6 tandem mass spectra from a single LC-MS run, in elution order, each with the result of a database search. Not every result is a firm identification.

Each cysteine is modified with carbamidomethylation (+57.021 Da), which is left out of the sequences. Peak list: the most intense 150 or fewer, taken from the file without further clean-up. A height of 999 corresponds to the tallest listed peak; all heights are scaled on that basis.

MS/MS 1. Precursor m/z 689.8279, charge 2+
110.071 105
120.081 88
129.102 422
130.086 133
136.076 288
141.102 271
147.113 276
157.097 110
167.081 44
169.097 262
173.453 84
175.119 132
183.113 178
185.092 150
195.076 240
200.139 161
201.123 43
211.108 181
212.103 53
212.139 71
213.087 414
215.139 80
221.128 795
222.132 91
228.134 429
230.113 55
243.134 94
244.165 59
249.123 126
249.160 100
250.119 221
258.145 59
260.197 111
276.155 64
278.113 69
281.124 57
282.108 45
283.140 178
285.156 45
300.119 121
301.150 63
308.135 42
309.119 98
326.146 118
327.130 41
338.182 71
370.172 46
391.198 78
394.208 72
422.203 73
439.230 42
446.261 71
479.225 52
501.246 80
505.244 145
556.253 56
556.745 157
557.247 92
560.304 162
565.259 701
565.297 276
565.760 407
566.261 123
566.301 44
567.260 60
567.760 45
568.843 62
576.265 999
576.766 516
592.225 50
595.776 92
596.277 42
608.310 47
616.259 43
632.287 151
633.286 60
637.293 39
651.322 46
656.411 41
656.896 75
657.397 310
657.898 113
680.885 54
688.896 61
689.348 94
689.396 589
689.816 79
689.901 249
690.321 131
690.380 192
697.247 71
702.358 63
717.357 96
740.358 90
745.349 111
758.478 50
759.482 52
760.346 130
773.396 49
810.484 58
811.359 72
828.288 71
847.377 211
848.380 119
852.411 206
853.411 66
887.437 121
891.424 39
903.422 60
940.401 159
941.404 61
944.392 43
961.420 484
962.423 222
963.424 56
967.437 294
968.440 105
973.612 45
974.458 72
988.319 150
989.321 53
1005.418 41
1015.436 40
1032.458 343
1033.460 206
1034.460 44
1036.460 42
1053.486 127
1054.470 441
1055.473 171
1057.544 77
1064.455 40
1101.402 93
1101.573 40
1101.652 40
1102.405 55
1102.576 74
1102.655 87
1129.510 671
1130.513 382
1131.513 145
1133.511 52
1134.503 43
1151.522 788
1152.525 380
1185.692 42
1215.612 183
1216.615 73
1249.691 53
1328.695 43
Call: INPSDYENGLEK
Conf.: 0.99
Molecular formula: C59H91N15O23
Peak identities:
ion	m/z
y1	147.113
y2	276.155
y4	446.261
y5	560.304
y7	852.411
y8	967.437
y9	1054.470
y10	1151.522
y10++	576.265
b2	228.134
y1-H2O	129.102
y1-NH3	130.086
y2-H2O	258.145
y9-H2O	1036.460
y10-H2O	1133.511
b2-NH3	211.108
b4-H2O	394.208
a2	200.139
PSD-H2O internal	282.108
NGL internal	285.156
PSD internal	300.119
PSDYE internal	592.225
Imm-Y	136.076
y10++ iso1	576.766
y7 iso1	853.411
y8 iso1	968.440
y9 iso1	1055.473
y10 iso1	1152.525

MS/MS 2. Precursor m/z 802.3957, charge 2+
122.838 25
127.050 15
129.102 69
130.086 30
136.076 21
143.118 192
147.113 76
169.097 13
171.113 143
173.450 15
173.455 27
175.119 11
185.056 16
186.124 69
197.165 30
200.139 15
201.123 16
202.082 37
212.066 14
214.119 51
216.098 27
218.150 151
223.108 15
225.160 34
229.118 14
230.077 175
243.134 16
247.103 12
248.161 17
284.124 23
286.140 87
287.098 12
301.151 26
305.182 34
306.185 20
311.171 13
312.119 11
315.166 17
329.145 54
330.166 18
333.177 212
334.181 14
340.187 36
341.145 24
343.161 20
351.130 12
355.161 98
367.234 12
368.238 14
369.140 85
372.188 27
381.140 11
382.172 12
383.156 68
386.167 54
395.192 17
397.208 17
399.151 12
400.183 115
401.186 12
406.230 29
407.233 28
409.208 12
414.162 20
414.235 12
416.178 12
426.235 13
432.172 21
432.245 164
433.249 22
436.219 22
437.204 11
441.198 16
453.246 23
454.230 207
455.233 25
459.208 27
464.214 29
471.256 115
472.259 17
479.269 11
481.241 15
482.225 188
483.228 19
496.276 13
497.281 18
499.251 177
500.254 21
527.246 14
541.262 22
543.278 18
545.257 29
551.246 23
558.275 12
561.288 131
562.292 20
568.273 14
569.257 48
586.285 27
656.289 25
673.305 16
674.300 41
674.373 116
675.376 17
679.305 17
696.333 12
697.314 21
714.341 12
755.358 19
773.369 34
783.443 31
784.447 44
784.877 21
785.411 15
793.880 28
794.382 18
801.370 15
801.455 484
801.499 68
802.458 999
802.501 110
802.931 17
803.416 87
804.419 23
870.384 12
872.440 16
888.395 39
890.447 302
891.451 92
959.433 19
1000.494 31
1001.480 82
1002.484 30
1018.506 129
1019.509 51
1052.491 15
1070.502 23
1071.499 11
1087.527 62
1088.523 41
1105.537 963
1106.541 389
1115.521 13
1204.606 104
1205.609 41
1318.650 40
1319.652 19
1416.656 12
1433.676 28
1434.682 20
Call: GLDNVSQSELEVDAK
Conf.: 0.99
Molecular formula: C66H110N18O28
Peak identities:
ion	m/z
y1	147.113
y2	218.150
y3	333.177
y4	432.245
y5	561.288
y6	674.373
y8	890.447
y9	1018.506
y10	1105.537
y11	1204.606
y12	1318.650
y13	1433.676
b2	171.113
b3	286.140
b4	400.183
b5	499.251
b6	586.285
b7	714.341
y1-H2O	129.102
y1-NH3	130.086
y2-H2O	200.139
y2-NH3	201.123
y3-H2O	315.166
y4-H2O	414.235
y5-H2O	543.278
y7-H2O	785.411
y8-H2O	872.440
y9-H2O	1000.494
y9-NH3	1001.480
y10-H2O	1087.527
y13-NH3	1416.656
b4-H2O	382.172
b4-NH3	383.156
b5-H2O	481.241
b5-NH3	482.225
b6-H2O	568.273
b6-NH3	569.257
b7-H2O	696.333
b7-NH3	697.314
a2	143.118
a4	372.188
a5	471.256
parent-NH3++	793.880
NV-CO internal	186.124
DN-CO internal	202.082
NV internal	214.119
SQ internal	216.098
LD internal	229.118
DN internal	230.077
EL internal	243.134
NVS internal	301.151
DNV internal	329.145
SEL internal	330.166
LDN internal	343.161
DNVS internal	416.178
SQSE internal	432.172
SELE internal	459.208
y3 iso1	334.181
b4 iso1	401.186
y4 iso1	433.249
a5 iso1	472.259
b5-NH3 iso1	483.228
b5 iso1	500.254
y5 iso1	562.292
y6 iso1	675.376
parent-NH3++ iso1	794.382
y8 iso1	891.451
y9-NH3 iso1	1002.484
y9 iso1	1019.509
y10-H2O iso1	1088.523
y10 iso1	1106.541
y11 iso1	1205.609
y12 iso1	1319.652
y13 iso1	1434.682

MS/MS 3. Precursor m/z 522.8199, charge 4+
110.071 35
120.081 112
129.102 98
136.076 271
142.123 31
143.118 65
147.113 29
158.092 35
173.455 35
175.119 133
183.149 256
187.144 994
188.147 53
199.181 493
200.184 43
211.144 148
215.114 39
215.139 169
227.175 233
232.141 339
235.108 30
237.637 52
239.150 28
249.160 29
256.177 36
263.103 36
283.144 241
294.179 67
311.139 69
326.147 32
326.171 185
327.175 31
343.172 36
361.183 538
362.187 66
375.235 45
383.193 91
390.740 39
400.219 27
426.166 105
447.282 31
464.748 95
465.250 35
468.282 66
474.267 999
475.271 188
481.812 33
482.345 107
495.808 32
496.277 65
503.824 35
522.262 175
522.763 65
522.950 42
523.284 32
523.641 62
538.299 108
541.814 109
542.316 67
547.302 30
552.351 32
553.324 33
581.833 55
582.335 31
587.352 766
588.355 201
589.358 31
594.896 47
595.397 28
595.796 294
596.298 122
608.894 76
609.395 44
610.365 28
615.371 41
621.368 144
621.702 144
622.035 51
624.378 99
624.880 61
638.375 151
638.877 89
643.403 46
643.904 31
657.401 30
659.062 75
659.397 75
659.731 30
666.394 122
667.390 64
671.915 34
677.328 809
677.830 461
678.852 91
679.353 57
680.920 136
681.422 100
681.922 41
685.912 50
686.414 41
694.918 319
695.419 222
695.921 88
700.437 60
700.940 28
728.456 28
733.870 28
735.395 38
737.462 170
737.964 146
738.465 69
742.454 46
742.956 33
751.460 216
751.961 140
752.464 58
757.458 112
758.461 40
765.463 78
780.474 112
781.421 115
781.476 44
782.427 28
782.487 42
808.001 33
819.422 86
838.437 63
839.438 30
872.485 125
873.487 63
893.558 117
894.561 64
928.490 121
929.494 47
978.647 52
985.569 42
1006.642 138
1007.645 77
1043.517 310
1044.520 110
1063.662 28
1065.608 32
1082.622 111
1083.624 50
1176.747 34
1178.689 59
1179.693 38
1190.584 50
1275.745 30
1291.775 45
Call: IIVRPGEKIPLDGIIIEGR
Conf.: 0.50
Other candidates: IIVRPGEKIPLDGIILEGR (0.50)
Peak identities (top candidate):
ion	m/z
y1	175.119
y2	232.141
y3	361.183
y4	474.267
y4++	237.637
y5	587.352
y5++	294.179
y6	700.437
y7	757.458
y8	872.485
y9	985.569
y10	1082.622
y10++	541.814
y17+++	621.368
y18+++	659.062
b2	227.175
b4	482.345
b7	765.463
b8	893.558
b8++	447.282
b9	1006.642
b9++	503.824
b10++	552.351
b11++	608.894
b13++	694.918
b14++	751.460
b15++	808.001
y1-NH3	158.092
y2-NH3	215.114
y3-H2O	343.172
y11-NH3	1178.689
b12-H2O++	657.401
b13-H2O++	685.912
b14-H2O++	742.454
a2	199.181
a7	737.462
a9	978.647
IP-CO internal	183.149
IP internal	211.144
VR internal	256.177
PLD internal	326.171
PLDG internal	383.193
EKIP internal	468.282
PLDGI internal	496.277
a2 iso1	200.184
PLD internal iso1	327.175
y3 iso1	362.187
y4 iso1	475.271
y10++ iso1	542.316
y5 iso1	588.355
y5 iso2	589.358
b11++ iso1	609.395
y17+++ iso1	621.702
y17+++ iso2	622.035
y18+++ iso1	659.397
y18+++ iso2	659.731
b13-H2O++ iso1	686.414
b13++ iso1	695.419
b13++ iso2	695.921
a7 iso1	738.465
b14-H2O++ iso1	742.956
b14++ iso1	751.961
b14++ iso2	752.464
y7 iso1	758.461
y8 iso1	873.487
b8 iso1	894.561
b9 iso1	1007.645
y10 iso1	1083.624
y11-NH3 iso1	1179.693

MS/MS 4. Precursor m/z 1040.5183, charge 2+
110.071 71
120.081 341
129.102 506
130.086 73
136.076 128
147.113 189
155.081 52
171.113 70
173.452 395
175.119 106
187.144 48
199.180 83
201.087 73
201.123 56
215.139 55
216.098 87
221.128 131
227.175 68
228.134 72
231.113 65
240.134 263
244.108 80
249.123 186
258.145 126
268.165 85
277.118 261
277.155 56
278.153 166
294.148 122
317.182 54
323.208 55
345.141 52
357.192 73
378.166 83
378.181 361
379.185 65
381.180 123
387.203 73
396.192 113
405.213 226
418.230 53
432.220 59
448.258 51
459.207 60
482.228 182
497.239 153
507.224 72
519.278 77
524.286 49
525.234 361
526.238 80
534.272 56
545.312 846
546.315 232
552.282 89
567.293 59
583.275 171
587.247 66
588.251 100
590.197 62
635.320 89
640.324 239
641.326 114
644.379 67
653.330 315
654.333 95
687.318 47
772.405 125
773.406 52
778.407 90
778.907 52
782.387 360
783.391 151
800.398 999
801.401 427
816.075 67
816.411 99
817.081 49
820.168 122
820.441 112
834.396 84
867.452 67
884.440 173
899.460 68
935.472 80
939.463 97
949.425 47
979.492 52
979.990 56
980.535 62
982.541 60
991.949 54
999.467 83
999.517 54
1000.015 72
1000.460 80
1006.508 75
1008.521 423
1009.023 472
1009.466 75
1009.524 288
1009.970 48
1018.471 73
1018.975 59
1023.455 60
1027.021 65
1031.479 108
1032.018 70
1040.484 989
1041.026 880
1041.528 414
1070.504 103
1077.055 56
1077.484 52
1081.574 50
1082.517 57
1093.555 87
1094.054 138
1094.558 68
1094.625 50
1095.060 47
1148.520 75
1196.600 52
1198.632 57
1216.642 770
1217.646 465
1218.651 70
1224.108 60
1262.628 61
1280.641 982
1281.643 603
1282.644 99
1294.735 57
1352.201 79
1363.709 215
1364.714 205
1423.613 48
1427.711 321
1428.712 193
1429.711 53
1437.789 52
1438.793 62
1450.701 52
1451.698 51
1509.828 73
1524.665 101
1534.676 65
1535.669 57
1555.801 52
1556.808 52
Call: FTFEKFPLADSTLTTSM[Oxidation]K
Conf.: 0.99
Molecular formula: C95H146N20O30S
Peak identities:
ion	m/z
y1	147.113
y2	294.148
y3	381.180
y4	482.228
y5	583.275
y8	884.440
y9	999.467
y10	1070.504
y12	1280.641
y13	1427.711
y14	1555.801
y14++	778.407
b2	249.123
b3	396.192
b4	525.234
b5	653.330
b6	800.398
b9	1081.574
b10	1196.600
y1-H2O	129.102
y1-NH3	130.086
y2-NH3	277.118
y3-CH4SO	317.182
y4-CH4SO	418.230
y5-CH4SO	519.278
y8-CH4SO	820.441
y9-CH4SO	935.472
y10-CH4SO	1006.508
y12-CH4SO	1216.642
y12-H2O	1262.628
y13-CH4SO	1363.709
b2-H2O	231.113
b3-H2O	378.181
b4-H2O	507.224
b5-H2O	635.320
b6-H2O	782.387
a2	221.128
a4	497.239
a6	772.405
parent-CH4SO++	1008.521
TL-CO internal	187.144
TL internal	215.139
EK-H2O internal	240.134
EK internal	258.145
TFE internal	378.166
FEK-H2O internal	387.203
FEK internal	405.213
FEKF internal	552.282
Imm-F	120.081
b3-H2O iso1	379.185
b4 iso1	526.238
b5 iso1	654.333
a6 iso1	773.406
y14++ iso1	778.907
b6-H2O iso1	783.391
b6 iso1	801.401
parent-CH4SO++ iso1	1009.023
parent-CH4SO++ iso2	1009.524
y12-CH4SO iso1	1217.646
y12-CH4SO iso2	1218.651
y12 iso1	1281.643
y12 iso2	1282.644
y13-CH4SO iso1	1364.714
y13 iso1	1428.712
y13 iso2	1429.711
y14 iso1	1556.808

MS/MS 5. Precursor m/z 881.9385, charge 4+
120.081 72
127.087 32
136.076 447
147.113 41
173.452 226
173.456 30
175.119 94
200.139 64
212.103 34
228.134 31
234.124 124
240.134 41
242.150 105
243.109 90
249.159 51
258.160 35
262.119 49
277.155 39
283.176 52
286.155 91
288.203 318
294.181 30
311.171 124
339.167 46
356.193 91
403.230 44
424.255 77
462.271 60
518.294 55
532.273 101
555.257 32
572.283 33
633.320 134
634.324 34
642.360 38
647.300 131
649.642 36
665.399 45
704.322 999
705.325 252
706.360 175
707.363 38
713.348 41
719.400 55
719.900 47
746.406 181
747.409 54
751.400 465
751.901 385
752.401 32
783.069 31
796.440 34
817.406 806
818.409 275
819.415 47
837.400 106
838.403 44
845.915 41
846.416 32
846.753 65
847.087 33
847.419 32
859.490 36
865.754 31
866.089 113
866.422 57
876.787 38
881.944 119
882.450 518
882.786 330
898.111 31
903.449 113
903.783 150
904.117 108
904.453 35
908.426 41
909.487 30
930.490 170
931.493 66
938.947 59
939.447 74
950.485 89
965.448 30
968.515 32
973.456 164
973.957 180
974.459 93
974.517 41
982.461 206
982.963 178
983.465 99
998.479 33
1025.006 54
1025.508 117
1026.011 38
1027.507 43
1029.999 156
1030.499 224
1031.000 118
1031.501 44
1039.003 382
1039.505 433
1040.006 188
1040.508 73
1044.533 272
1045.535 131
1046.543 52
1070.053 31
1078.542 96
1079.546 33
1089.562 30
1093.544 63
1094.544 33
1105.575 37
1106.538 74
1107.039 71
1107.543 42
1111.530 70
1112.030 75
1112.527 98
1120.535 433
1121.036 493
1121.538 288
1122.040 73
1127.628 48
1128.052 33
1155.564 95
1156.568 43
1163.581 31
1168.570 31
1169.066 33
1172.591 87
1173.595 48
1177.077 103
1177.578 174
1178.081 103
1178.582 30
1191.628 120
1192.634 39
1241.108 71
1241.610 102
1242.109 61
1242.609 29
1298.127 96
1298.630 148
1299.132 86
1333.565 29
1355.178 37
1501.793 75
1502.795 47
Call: VWEDLQHGKPALNSDGESLYLQNLLGDEDLR
Conf.: 0.99
Molecular formula: C154H238N42O53
Peak identities:
ion	m/z
y1	175.119
y2	288.203
y3	403.230
y4	532.273
y5	647.300
y6	704.322
y7	817.406
y8	930.490
y9	1044.533
y10	1172.591
b2	286.155
b7	908.426
b8	965.448
b9	1093.544
b15++	845.915
b17++	938.947
b18++	982.461
b19++	1039.003
b20++	1120.535
b21++	1177.077
b22++	1241.108
b23++	1298.127
b23+++	865.754
b24+++	903.449
y9-NH3	1027.507
y10-NH3	1155.564
b15-NH3++	837.400
b18-H2O++	973.456
b19-H2O++	1029.999
b19-NH3++	1030.499
b20-H2O++	1111.530
a2	258.160
parent++++	881.944
LN-CO internal	200.139
LN internal	228.134
LQ internal	242.150
QN internal	243.109
LY-CO internal	249.159
LY internal	277.155
GKP internal	283.176
LQN internal	356.193
LYLQ internal	518.294
Imm-Y	136.076
y6 iso1	705.325
y7 iso1	818.409
y7 iso2	819.415
b15++ iso1	846.416
b24+++ iso1	903.783
b24+++ iso2	904.117
b24+++ iso3	904.453
y8 iso1	931.493
b17++ iso1	939.447
b18-H2O++ iso1	973.957
b18-H2O++ iso2	974.459
b18++ iso1	982.963
b18++ iso2	983.465
b19-NH3++ iso1	1031.000
b19-NH3++ iso2	1031.501
b19++ iso1	1039.505
b19++ iso2	1040.006
b19++ iso3	1040.508
y9 iso1	1045.535
y9 iso2	1046.543
b9 iso1	1094.544
b20-H2O++ iso1	1112.030
b20-H2O++ iso2	1112.527
b20++ iso1	1121.036
b20++ iso2	1121.538
b20++ iso3	1122.040
y10-NH3 iso1	1156.568
y10 iso1	1173.595
b21++ iso1	1177.578
b21++ iso2	1178.081
b21++ iso3	1178.582
b22++ iso1	1241.610
b22++ iso2	1242.109
b22++ iso3	1242.609
b23++ iso1	1298.630
b23++ iso2	1299.132
Likely co-fragmented peptide: NFPGGVIQLMPM[Oxidation]PAFK (2+, m/z 881.96): y1 147.113, b2 262.119, y2 294.181, y4 462.271, b6 572.283, y6 706.360, y8 950.485, y9 1078.542, y10 1191.628, y14 1501.793

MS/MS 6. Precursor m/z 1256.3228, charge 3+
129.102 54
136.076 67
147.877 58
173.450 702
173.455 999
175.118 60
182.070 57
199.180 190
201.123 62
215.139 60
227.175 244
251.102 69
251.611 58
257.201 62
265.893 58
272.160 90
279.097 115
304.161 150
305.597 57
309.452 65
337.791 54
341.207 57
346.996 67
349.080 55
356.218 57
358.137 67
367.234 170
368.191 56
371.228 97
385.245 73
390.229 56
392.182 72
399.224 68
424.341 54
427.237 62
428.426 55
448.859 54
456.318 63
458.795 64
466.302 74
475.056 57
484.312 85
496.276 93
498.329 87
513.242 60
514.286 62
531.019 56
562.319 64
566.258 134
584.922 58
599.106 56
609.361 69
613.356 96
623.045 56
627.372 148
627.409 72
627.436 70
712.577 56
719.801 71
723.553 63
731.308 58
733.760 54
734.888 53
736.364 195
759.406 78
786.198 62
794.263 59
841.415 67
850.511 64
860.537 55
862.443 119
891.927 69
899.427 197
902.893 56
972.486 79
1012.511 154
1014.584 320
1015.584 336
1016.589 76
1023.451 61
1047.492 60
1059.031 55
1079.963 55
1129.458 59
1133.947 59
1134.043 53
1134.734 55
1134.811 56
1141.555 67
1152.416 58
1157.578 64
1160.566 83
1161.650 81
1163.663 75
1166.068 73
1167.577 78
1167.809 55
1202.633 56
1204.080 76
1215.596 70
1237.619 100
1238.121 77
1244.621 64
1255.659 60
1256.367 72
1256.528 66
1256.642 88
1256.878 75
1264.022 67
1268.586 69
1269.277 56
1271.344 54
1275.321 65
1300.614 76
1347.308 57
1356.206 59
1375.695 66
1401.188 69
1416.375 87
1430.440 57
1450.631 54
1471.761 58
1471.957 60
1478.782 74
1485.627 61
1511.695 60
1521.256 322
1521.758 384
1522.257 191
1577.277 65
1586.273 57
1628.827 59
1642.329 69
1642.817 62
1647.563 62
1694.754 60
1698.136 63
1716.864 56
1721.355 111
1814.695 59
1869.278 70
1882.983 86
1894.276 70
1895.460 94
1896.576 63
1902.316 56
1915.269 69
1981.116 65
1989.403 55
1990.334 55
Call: LLVSALEPSANLHLEPILNALEQCEIYGIFDER
Conf.: 0.90
Molecular formula: C169H268N42O53S
Peak identities:
ion	m/z
y1	175.118
y2	304.161
y4	566.258
y6	736.364
y7	899.427
y8	1012.511
y9	1141.555
y26++	1521.256
y28++	1642.329
y30++	1721.355
b2	227.175
b5	484.312
y27-NH3++	1577.277
b5-H2O	466.302
a2	199.180
a5	456.318
SAL internal	272.160
LVSA internal	371.228
Imm-Y	136.076
y26++ iso1	1521.758
y26++ iso2	1522.257
y28++ iso1	1642.817

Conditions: Organisms in this study: Sulfurospirillum multivorans and Sulfurospirillum cavolei NBRC 109482. Cells lysed by bead mill; crude extract run briefly into SDS gel, band excised, reduced, alkylated, trypsin digested, ZipTip desalted; nano-LC C18 90 min gradient, Orbitrap Fusion DDA with HCD. Experimental condition: material: cells; extract: crude extract, short SDS gel cleanup. Cleaved with trypsin. Instrument: Orbitrap Fusion, HCD.